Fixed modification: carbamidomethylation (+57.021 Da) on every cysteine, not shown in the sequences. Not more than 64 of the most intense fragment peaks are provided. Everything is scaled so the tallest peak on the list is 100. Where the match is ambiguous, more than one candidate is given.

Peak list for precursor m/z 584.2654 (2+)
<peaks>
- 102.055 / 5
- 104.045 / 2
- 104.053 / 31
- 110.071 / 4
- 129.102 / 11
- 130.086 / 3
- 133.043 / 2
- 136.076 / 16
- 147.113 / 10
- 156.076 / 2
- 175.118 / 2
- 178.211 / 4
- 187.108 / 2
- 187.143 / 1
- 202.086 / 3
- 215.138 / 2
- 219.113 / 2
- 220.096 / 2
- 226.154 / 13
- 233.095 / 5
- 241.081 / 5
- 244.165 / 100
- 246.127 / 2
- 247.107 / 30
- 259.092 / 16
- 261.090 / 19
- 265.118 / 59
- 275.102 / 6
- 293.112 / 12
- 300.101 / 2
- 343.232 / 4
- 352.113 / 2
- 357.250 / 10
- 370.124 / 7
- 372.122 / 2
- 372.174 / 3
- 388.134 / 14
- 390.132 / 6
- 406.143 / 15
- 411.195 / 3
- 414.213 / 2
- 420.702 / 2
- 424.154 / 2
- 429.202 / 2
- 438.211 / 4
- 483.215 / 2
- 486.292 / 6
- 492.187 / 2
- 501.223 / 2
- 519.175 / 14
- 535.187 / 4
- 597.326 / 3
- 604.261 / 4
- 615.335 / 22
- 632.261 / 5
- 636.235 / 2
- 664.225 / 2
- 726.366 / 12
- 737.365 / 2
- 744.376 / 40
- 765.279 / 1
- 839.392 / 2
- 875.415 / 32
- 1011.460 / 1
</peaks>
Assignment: EYMEEEIPK
Confidence: almost certain, 99%
Molecular formula: C51H78N10O19S
Theoretical neutral mass: 1166.5165 Da
Mass error: -0.3 ppm
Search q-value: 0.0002
Measured neutral mass: 1166.516 Da
Fragment assignments:
  102.055 a1
  104.053 Imm-M
  129.102 y1-18
  130.086 y1-17
  136.076 Imm-Y
  147.113 y1
  226.154 y2-18
  233.095 int. ME-28
  241.081 int. EE-18
  244.165 y2
  259.092 int. EE
  261.090 int. ME
  265.118 a2
  275.102 b2-18
  293.112 b2
  357.250 y3
  370.124 int. EEE-18
  372.122 int. MEE-18
  372.174 int. EEI
  388.134 int. EEE
  390.132 int. MEE
  406.143 b3-18
  424.154 b3
  429.202 y7-18^2+
  438.211 y7^2+
  486.292 y4
  519.175 int. MEEE
  535.187 b4-18
  597.326 y5-18
  615.335 y5
  664.225 b5-18
  726.366 y6-18
  744.376 y6
  875.415 y7

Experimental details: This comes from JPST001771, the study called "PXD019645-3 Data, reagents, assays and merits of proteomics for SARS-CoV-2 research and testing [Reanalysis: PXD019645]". Sample details: material: cells. Digestion protease: trypsin. The peptides were measured on Orbitrap Fusion Lumos.